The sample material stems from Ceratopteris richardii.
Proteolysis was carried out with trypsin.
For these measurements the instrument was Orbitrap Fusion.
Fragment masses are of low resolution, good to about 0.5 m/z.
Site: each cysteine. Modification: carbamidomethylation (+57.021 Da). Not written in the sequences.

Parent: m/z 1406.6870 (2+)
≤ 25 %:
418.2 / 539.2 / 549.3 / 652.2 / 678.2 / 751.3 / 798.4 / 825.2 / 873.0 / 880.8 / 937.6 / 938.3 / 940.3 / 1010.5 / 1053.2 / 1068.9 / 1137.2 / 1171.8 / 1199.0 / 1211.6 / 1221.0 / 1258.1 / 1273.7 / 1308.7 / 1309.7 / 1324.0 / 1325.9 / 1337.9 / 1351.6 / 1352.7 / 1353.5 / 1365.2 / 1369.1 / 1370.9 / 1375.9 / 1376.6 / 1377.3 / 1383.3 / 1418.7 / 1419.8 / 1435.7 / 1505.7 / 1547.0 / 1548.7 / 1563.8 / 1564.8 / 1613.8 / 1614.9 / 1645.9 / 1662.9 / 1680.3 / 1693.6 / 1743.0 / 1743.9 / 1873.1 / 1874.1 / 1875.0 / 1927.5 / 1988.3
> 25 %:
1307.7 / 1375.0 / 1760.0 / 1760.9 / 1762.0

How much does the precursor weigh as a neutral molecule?
It comes to 2811.359 Da, via (m/z − 1.00728) × 2.

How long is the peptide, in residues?
23 amino acid residues.

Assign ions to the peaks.
y(15) 1760.0 | y(15) isotope 1760.9 | y(11) 1307.7 | y(11) isotope 1308.7 | b(5) 678.2 | y(16) 1873.1 | y(13) 1563.8 | y(12)-NH3 1418.7 | y(13) isotope 1564.8 | b(4) 549.3 | y(12) 1435.7 | y(13)-NH3 1547.0 | y(16) isotope 1874.1 | b(6) 825.2 | y(15)-NH3 isotope 1743.9 | y(6) 798.4 | y(14) 1662.9 | y(15)-NH3 1743.0 | b(7) 940.3 | y(8) 1010.5 | y(14)-NH3 1645.9 | b(12) 1505.7 | y(12)-NH3 isotope 1419.8 | b(3) 418.2

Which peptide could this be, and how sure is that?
{"(+42.01)-M(+15.99)EVMEFDIPVQQPAELVWQSHIK": "probable, 95%", "(+42.01)-MEVM(+15.99)EFDIPVQQPAELVWQSHIK": "outside chance, 5%"}

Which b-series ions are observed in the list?
b3, b4, b5, b6, b7 and b12.

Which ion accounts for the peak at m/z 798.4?
You are looking at y(6) at m/z 798.4, which corresponds to the last 6 residues (WQSHIK), charge 1+.

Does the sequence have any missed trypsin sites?
Zero.